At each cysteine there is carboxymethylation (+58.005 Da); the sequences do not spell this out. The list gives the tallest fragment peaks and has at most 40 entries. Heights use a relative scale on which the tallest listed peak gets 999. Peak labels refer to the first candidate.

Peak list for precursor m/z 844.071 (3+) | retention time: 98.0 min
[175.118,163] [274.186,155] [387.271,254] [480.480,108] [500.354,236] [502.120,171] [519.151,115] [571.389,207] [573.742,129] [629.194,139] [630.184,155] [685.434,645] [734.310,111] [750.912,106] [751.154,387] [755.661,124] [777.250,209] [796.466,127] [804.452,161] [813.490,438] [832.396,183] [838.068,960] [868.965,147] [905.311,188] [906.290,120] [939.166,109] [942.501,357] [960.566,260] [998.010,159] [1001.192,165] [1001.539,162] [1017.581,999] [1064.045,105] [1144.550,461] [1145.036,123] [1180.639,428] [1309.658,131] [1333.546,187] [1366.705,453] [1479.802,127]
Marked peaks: {"175.118": "y1", "274.186": "y2", "387.271": "y3", "500.354": "y4", "571.389": "y5", "685.434": "y6", "813.490": "y7", "960.566": "y8", "1017.581": "y9", "1180.639": "y10", "1366.705": "y12", "1479.802": "y13", "804.452": "y14^2", "868.965": "y15^2", "942.501": "y16^2", "1064.045": "y18^2", "1144.550": "y19^2", "519.151": "b4", "796.466": "y7-17", "998.010": "y17-17^2", "502.120": "b4-17", "629.194": "b5-18", "630.184": "b5-17", "777.250": "b6-17", "905.311": "b7-18", "906.290": "b7-17", "573.742": "b9-18^2", "1333.546": "b11-17", "838.068": "parent-18^3"}
Putative peptide: QNCDQFEKLGEYGFQNALIVR
Estimated confidence: 99%
Elemental formula: C111H168N30O36S
Monoisotopic mass: 2529.1958 Da
Matched intensity: 83%
Protein's organism: Bos taurus
Order taken from the database: Q1-N2, G10-E11

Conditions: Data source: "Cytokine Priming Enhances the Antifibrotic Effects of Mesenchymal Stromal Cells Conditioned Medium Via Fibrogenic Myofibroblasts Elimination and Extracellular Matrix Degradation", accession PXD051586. The sample is from Homo sapiens. For digestion, trypsin was used. Tandem mass spectra were obtained on Orbitrap Fusion.